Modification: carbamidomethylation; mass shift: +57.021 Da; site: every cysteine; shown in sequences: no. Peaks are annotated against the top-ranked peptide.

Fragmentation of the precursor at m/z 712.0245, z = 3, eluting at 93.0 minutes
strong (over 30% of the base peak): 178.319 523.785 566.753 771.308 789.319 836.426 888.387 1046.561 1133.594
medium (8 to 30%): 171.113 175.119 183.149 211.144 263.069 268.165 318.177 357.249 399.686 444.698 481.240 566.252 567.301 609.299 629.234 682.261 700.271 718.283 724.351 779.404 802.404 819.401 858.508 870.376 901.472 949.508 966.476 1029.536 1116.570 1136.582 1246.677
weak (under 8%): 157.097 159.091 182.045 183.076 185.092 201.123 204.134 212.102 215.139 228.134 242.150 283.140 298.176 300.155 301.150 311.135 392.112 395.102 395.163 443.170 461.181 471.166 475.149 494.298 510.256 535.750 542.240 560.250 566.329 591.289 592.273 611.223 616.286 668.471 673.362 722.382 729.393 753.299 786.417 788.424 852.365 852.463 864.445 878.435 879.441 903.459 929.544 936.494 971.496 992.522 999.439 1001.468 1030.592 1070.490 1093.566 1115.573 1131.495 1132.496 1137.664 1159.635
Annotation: y2 +GK at 204.134, y3 +N at 318.177, y4 +Y at 481.240, y5 +Q at 609.299, y6 +I at 722.382, y7 +G at 779.404, y8 +G at 836.426, y9 +I at 949.508, y10 +P at 1046.561, y10²⁺ at 523.785, y11 +S at 1133.594, y11²⁺ at 567.301, y12 +I at 1246.677, y18²⁺ at 903.459, b8 at 718.283, b9 +A at 789.319, b10 +V at 888.387, b11 +I at 1001.468, y3-NH3 at 301.150, y5-NH3 at 592.273, y8-NH3 at 819.401, y10-NH3 at 1029.536, y11-H2O at 1115.573, y11-NH3 at 1116.570, y16-NH3²⁺ at 786.417, b2-H2O at 183.076, b4-H2O at 311.135, b5-H2O at 471.166, b7-H2O at 629.234, b8-H2O at 700.271, b9-H2O at 771.308, b10-H2O at 870.376, b12-H2O at 1070.490, internal-SP-CO at 157.097, internal-AV at 171.113, internal-PI-CO at 183.149, internal-SP at 185.092, internal-IS at 201.123, internal-PI at 211.144, internal-IGG at 228.134, internal-IQ at 242.150, internal-PIG at 268.165, internal-ISP at 298.176, internal-PIGGIQ at 566.329
Sequence: EAGACGTAAVISPIGGIQYNGK
ID confidence: firm, 99%
Close rivals: n/a
Elemental formula: C91H148N26O31S
Mass error: -0.4 ppm
Cleavages seen: 14 of 21
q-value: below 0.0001
Stretches of unproven order: E1-A4, C5-A8, G21-K22

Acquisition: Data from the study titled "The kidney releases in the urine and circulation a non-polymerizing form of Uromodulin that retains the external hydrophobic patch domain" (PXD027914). The sample: organism: Homo sapiens; method: Orbitrap Fusion Lumos, trypsin digest, EThcD. Enzymatic digestion was performed using trypsin. Ion dissociation was performed by HCD.